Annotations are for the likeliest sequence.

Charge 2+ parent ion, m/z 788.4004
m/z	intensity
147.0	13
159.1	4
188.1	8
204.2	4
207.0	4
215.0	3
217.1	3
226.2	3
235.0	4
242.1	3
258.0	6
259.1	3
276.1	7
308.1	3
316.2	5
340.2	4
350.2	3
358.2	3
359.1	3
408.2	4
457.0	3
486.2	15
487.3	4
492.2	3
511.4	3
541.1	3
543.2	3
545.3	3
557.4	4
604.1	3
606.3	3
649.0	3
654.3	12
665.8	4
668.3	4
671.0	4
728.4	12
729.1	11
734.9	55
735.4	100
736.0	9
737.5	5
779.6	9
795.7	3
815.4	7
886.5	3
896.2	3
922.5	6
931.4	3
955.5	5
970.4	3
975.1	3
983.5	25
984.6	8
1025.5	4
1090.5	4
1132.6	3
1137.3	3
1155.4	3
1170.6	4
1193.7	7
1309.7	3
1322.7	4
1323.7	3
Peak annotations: b9(2+) = 486.2, prec-H2O(2+) = 779.6, b3 = 316.2, b11 = 1170.6, y5 = 606.3, y10 = 1132.6, b5 = 543.2
Best candidate: MALKVIAENLSEEE
Conf.: unlikely

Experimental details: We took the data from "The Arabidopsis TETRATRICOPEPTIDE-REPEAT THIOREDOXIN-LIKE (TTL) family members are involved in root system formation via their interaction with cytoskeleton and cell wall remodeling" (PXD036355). The sample was taken from Arabidopsis thaliana. The sample: material: seedlings (2-week-old); extract: anti-GFP immunoprecipitate. Protease used: trypsin. The instrument used was Orbitrap Fusion. Low-resolution MS/MS; allow 0.5 m/z on fragment masses.